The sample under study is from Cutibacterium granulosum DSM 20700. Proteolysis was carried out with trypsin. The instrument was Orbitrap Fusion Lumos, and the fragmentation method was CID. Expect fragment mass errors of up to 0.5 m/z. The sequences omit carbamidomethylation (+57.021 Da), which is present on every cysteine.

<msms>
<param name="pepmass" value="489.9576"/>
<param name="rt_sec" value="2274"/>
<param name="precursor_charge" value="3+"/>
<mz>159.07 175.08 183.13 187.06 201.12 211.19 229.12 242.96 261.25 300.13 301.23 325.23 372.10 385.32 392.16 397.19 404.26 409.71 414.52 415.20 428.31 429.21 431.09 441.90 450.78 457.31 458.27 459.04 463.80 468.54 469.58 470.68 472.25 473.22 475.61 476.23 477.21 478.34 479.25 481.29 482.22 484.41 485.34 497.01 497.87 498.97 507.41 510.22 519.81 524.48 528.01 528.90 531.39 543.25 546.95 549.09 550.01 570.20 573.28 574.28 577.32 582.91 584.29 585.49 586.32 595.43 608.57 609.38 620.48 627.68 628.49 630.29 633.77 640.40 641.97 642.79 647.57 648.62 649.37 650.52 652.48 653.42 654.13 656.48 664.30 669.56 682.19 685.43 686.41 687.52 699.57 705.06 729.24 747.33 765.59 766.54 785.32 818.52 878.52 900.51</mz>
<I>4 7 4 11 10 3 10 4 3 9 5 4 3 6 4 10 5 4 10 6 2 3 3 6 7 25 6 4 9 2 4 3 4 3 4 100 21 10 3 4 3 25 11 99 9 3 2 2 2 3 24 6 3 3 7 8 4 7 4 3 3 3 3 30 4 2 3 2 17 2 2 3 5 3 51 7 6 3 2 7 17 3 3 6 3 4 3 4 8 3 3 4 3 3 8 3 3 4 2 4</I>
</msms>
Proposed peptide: RGFDPLLGARPLR
Certainty: confident, 99%
Modifications: none
Elemental formula: C66H110N22O16
Explained intensity: 33%
Bond coverage: 5 of 12
What each peak is:
* 175.08 = y1
* 385.32 = y3
* 476.23 = b4
* 477.21 = b4 isotope
* 497.01 = y9^2+
* 573.28 = b5
* 652.48 = y6-NH3
* 653.42 = y6-NH3 isotope
* 686.41 = b6
* 687.52 = b6 isotope